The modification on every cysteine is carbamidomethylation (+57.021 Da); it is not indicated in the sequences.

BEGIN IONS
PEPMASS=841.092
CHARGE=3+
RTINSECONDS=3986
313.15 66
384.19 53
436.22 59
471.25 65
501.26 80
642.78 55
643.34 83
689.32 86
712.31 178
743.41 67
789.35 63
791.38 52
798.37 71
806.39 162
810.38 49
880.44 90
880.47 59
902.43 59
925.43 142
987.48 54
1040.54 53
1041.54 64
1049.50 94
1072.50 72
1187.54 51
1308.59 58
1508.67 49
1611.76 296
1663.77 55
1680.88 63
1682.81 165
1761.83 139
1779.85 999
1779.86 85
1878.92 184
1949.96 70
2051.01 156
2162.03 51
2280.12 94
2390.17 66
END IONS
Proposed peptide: IQTQTAVPAPTNLNFGGVGPDHMR
Match confidence: 90%
Modified residues: none
Molecular formula: C109H173N33O34S
Calculated mass: 2520.2543 Da
Matched intensity: 48%
Backbone bonds with an ion: 10 of 23
From protein: Fibronectin (LOC106593628, A0ABM3D587)
Observed mass: 2520.254 Da
Fragment annotation: 1611.76 is y15, 1878.92 is y18, 712.31 is y6, 1682.81 is y16, 806.39 is y15²⁺, 2051.01 is y20, 925.43 is y9, 1761.83 is y17-H2O, 2280.12 is y22, 1779.86 is y17, 643.34 is b6, 1072.50 is y10, 1949.96 is y19, 2390.17 is y23-H2O, 313.15 is internal-PTN, 471.25 is b4, 384.19 is internal-APTN, 2162.03 is y21-NH3

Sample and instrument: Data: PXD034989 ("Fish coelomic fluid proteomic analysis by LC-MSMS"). The digest was prepared with trypsin. Mass spectrometer used: timsTOF Pro.